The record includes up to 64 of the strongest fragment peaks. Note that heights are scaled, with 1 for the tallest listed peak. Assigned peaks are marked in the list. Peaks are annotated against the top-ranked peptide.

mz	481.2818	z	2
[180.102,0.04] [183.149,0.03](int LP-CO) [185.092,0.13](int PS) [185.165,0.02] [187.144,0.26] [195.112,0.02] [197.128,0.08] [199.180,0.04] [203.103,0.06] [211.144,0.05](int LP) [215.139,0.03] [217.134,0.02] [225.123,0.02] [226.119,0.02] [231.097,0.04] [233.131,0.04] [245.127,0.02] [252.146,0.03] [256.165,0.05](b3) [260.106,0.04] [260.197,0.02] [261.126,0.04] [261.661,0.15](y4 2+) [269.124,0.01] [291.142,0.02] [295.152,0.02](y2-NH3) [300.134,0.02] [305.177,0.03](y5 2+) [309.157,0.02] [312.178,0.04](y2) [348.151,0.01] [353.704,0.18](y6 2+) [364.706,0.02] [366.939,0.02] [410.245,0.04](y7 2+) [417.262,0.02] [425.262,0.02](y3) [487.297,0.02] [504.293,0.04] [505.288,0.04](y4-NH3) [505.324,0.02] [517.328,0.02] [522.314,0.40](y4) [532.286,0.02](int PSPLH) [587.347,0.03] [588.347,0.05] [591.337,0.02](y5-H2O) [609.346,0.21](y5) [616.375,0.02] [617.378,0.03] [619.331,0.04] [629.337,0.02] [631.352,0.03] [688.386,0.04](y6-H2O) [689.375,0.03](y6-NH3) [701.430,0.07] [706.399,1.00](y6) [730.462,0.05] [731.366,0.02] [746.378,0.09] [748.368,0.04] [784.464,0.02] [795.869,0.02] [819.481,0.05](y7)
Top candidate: AALPSPLHR
Assignment confidence: very high
Calculated mass: 960.5505 Da; Share of listed intensity explained: 62%; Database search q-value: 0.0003; Protein match: Gamma-glutamyl phosphate reductase (proA, Q8KCE9); Protein positions: 86-94; Peptide ends: one end was not made by the enzyme; Order not fixed by the main ion series: H8-R9

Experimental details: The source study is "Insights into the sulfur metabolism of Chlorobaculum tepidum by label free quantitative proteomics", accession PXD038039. Origin (species): Chlorobaculum tepidum TLS. Conditions of this sample: material: whole cell lysate; time: 40 hours post incubation. Proteolysis: trypsin. Peptides were fragmented with HCD.